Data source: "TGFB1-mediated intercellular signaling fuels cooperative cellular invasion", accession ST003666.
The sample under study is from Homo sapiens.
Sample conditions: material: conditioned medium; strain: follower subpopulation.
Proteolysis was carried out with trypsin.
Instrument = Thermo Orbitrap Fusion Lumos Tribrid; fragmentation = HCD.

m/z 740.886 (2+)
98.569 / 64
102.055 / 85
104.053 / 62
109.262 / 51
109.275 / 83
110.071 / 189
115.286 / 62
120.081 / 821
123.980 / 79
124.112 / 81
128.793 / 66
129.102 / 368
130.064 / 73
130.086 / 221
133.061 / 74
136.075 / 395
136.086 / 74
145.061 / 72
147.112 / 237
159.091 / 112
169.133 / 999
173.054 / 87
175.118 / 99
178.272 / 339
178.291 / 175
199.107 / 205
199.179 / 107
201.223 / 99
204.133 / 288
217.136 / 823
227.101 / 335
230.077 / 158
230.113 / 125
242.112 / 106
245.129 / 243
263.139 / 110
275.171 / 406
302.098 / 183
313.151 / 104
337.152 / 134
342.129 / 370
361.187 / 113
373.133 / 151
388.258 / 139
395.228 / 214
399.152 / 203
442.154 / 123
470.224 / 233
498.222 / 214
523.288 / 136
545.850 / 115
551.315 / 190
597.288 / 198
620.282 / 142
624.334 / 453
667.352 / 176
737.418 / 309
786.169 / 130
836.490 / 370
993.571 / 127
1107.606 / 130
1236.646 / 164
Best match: FPEDGVVITQTFK
ID confidence: firm
Molecular formula: C69H105N15O21
Theoretical neutral mass: 1479.7609 Da
Bond coverage: 9 of 12
Protein match: Membrane-bound transcription factor site-1 protease (MBTPS1, Q14703)
Species: Homo sapiens
Peak annotations: 217.14 a2, 120.08 imm. F, 624.33 y5, 836.49 y7, 342.13 int PED, 129.10 y1-18, 737.42 y6, 245.13 b2, 147.11 y1, 130.09 y1-17, 498.22 int PEDGV, 395.23 y3, 399.15 int PEDG, 597.29 int PEDGVV, 302.10 int EDG, 667.35 y12^2+, 1236.65 y11, 523.29 y4, 1107.61 y10, 102.06 imm. E